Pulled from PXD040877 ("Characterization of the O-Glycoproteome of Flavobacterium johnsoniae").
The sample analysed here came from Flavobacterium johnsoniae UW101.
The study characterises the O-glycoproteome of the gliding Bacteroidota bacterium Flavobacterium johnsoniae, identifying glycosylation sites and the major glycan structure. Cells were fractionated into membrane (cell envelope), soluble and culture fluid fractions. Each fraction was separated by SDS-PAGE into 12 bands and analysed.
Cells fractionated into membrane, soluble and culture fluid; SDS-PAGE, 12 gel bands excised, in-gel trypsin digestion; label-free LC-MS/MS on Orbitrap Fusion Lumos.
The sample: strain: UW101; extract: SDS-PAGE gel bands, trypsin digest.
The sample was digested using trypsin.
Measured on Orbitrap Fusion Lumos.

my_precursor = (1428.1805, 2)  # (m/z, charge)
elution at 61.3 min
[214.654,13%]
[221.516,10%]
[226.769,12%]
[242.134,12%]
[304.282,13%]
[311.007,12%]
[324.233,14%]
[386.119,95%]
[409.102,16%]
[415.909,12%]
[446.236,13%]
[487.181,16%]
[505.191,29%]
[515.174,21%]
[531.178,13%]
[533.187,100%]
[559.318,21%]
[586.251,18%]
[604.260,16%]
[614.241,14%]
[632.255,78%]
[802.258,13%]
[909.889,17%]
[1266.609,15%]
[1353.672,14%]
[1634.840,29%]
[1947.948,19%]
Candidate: (+26)-EDDFVYLPTDPLASTSYENILGGNAK
How sure: uncertain, 40%
Ions assigned: y5 446.236, y6 559.318, y13 1353.672, y16 1634.840, y19 1947.948, b3 386.119, b4 533.187, b5 632.255, b4-18 515.174, b5-18 614.241, a4 505.191, a5 604.260